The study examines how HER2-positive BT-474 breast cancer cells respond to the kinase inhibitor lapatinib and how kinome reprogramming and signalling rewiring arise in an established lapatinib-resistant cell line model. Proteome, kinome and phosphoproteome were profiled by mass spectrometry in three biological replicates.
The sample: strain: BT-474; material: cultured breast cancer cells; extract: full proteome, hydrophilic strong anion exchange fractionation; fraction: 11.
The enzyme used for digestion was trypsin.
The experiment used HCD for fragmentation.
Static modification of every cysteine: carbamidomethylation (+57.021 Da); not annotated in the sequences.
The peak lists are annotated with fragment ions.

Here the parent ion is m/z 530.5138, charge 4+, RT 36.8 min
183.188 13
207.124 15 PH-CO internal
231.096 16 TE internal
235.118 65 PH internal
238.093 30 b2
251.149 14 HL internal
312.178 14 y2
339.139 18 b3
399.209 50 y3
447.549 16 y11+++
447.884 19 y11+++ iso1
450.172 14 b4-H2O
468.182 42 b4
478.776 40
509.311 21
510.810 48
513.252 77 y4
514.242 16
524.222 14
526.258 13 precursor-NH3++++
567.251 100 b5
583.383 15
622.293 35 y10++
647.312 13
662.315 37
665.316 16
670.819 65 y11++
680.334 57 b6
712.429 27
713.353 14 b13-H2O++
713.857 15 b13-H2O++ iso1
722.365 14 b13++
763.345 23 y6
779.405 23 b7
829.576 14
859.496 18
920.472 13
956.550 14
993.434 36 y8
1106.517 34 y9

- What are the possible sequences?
  - (carb)-GHTEVIVPHLTESYNSHR: 0.99

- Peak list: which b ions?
  b2, b3, b4, b5, b6, b7 and b13.